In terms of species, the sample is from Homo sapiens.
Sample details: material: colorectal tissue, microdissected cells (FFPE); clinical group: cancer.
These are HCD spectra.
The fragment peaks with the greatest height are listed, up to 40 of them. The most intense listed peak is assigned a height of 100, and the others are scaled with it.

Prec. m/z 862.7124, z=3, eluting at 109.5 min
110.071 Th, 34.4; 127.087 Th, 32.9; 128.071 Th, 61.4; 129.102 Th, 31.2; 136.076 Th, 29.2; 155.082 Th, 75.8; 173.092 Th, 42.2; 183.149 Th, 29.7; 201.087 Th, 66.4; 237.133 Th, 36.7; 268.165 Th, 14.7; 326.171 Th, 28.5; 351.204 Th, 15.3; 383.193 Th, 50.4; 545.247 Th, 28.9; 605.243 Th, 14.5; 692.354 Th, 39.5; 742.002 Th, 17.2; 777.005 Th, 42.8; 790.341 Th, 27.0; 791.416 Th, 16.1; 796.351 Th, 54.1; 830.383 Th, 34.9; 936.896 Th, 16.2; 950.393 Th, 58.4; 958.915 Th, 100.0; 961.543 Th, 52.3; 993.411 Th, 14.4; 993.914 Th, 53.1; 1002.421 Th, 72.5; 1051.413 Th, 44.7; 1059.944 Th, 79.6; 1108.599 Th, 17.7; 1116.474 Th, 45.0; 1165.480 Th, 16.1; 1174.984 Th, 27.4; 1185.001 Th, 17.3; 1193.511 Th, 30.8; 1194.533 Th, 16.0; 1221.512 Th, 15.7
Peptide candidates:
#1 AEGPLDSPSEGHSYQNSGLDHFQN | strong, 90%
Chemical formula: C109H156N32O42
Theoretical neutral mass: 2585.1055 Da
Error: +3.8 ppm
Protein: ADP-ribosylation factor GTPase-activating protein 1 (ARFGAP1, Q8N6T3)
Position in protein: 298-321
Order not fixed by the main ion series: A1-E2, P8-S17, G18-D20, H21-N24
Fragment annotation: y17^2+ at 958.915, y19^2+ at 1059.944, int. GP at 155.082, y18^2+ at 1002.421, b2 at 201.087, y17-NH3^2+ at 950.393, y18-NH3^2+ at 993.914, int. GPLD at 383.193, y20^2+ at 1116.474, y19-NH3^2+ at 1051.413, y21^3+ at 777.005, a2 at 173.092, y7 at 830.383, Imm-H at 110.071, int. GP-CO at 127.087, y22^2+ at 1193.511, Imm-Y at 136.076, y4 at 545.247, int. PLD at 326.171, y22-NH3^2+ at 1185.001, int. GPL at 268.165, y18-H2O^2+ at 993.411